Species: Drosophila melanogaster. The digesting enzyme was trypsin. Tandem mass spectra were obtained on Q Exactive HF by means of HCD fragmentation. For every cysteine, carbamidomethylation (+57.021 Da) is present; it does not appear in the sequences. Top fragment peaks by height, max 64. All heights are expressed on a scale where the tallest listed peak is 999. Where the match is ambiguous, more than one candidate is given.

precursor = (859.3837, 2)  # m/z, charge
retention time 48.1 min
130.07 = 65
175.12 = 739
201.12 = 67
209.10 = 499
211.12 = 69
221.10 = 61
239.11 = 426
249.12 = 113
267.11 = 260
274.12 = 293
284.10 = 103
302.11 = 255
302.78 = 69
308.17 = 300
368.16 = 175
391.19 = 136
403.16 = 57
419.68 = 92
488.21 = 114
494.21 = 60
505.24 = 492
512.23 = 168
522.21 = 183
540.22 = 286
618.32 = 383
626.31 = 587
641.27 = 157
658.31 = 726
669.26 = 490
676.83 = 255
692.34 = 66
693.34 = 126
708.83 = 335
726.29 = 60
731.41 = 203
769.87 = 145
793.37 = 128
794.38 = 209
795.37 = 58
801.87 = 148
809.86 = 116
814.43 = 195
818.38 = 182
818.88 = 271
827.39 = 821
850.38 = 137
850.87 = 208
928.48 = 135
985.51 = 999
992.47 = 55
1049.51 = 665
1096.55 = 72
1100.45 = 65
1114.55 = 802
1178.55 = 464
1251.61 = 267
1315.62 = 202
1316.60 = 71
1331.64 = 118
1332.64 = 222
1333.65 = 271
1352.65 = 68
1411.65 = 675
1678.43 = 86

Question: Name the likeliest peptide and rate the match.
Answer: DWTHEGNM[+15.9949]IINTDR - very strong

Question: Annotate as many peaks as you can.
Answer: y1 175.12, int(TH-CO) 211.12, int(TH-H2O) 221.10, int(TH) 239.11, int(HE) 267.11, a2 274.12, b2-H2O 284.10, b2 302.11, int(THE) 368.16, y3 391.19, b3 403.16, y4-NH3 488.21, y4 505.24, a4 512.23, b4-H2O 522.21, b4 540.22, y5 618.32, y11-CH4SO(2+) 626.31, a5 641.27, y11(2+) 658.31, b5 669.26, y12-CH4SO(2+) 676.83, y12(2+) 708.83, b6 726.29, y6 731.41, y13-CH4SO(2+) 769.87, y13(2+) 801.87, precursor-CH4SO(2+) 827.39, precursor-H2O(2+) 850.38, precursor-NH3(2+) 850.87, y8-CH4SO 928.48, y9-CH4SO 985.51, y8 992.47, y9 1049.51, b9 1100.45, y10-CH4SO 1114.55, y10 1178.55, y11-CH4SO 1251.61, y11 1315.62, y12-CH4SO 1352.65